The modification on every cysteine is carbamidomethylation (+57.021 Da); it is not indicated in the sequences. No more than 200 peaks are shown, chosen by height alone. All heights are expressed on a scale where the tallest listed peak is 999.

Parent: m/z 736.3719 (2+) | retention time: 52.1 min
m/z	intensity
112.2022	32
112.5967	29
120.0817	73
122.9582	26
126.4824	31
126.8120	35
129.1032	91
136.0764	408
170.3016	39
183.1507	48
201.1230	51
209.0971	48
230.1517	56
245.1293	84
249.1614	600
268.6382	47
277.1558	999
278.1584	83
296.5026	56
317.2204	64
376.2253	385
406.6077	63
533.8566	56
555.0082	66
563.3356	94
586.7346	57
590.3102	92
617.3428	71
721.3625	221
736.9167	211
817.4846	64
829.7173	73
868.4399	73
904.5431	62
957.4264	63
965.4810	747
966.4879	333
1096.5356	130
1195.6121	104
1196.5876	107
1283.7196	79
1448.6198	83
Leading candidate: YLVMPFMGTDLGK, firm, 99%
Chemical formula: C68H106N14O18S2; Theoretical neutral mass: 1470.7251 Da; Error: +2.8 ppm; Matched intensity: 73%; Protein's organism: Homo sapiens; Neutral mass: 1470.729 Da; Residues whose order the peaks leave open: Y1-L2, G8-D10, L11-K13
Fragment matches:
277.16 → b2
965.48 → y9
249.16 → a2
136.08 → immonium Y
376.23 → b3
966.49 → y9 M+1
721.36 → y7
1096.54 → y10
1195.61 → y11
590.31 → y6
129.10 → y1-H2O
245.13 → int PF
278.16 → b2 M+1
868.44 → y8
120.08 → immonium F
317.22 → y3

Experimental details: Material from Homo sapiens was analysed. The method of fragmentation was HCD.